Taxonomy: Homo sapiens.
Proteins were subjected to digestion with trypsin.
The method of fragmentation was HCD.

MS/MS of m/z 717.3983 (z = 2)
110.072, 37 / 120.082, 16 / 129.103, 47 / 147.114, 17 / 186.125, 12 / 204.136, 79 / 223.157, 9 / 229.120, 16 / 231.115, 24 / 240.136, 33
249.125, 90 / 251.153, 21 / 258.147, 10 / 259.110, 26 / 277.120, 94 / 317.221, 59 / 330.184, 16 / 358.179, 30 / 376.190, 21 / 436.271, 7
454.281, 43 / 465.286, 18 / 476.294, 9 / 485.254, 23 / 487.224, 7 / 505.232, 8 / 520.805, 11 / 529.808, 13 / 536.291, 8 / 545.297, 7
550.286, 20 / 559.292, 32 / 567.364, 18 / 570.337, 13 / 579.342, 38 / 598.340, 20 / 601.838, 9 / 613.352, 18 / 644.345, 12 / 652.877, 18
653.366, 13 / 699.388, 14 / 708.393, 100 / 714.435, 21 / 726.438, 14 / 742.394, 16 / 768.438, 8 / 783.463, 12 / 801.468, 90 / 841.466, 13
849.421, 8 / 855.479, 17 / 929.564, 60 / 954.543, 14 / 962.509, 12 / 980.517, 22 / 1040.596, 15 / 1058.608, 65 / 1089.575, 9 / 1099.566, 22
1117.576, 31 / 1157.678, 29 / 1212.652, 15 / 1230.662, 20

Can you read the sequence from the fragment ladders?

A neutral mass of 1432.782 Da follows from the precursor at m/z 717.3983 with charge 2+.

y series, read from the C-terminus, starting from water plus a proton (19.018):
y1 147.114: +128.096 = K
y2 204.136: +57.022 = G
y3 317.221: +113.085 = L/I
y4 454.281: +137.060 = H
y5 567.364: +113.083 = L/I
y6 714.435: +147.071 = F
y7 801.468: +87.033 = S
y8 929.564: +128.096 = K
y9 1058.608: +129.044 = E
y10 1157.678: +99.070 = V
Delta mass, final y ion to intact peptide (MH+): 276.11 = a gap (could be E + F, in either order)

b-ion ladder, read starting at the N-terminus, from a single proton (1.007):
b2 277.120: +276.113 = a gap (could be E + F, in either order)
b3 376.190: +99.070 = V
b4 505.232: +129.042 = E
b? 980.517: +475.285 = residues left unassigned
b? 1117.576: +137.059 = H
b? 1230.662: +113.086 = L/I
(MH+ - H2O) less the final b ion: 185.12 = a gap (could be G + K, in either order)

Putting the steps together: <gap 276.113>VEKSFLHLGK. This is not a full sequence. Any L could be I.

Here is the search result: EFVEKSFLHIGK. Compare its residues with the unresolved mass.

276.113 Da is EF, whose residues add up to 276.111.
Total: 1432.771 Da calculated, 1432.782 Da from the precursor.

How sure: 99%
What each peak is:
110.07  Imm-H
120.08  Imm-F
129.10  y1-H2O
147.11  y1
186.13  y2-H2O
204.14  y2
223.16  int LH-CO
229.12  int VE
240.14  int EK-H2O
249.13  a2
251.15  int LH
258.15  int EK
259.11  b2-H2O
277.12  b2
317.22  y3
358.18  b3-H2O
376.19  b3
436.27  y4-H2O
454.28  y4
465.29  y8++
476.29  int KSFL
485.25  int SFLH
487.22  b4-H2O
505.23  b4
520.81  y9-H2O++
529.81  y9++
550.29  b9-H2O++
559.29  b9++
567.36  y5
570.34  y10-H2O++
579.34  y10++
644.35  b11++
652.88  y11++
708.39  parent-H2O++
714.44  y6
783.46  y7-H2O
801.47  y7
849.42  b7-H2O
929.56  y8
962.51  b8-H2O
980.52  b8
1040.60  y9-H2O
1058.61  y9
1089.58  a9
1099.57  b9-H2O
1117.58  b9
1157.68  y10
1212.65  b10-H2O
1230.66  b10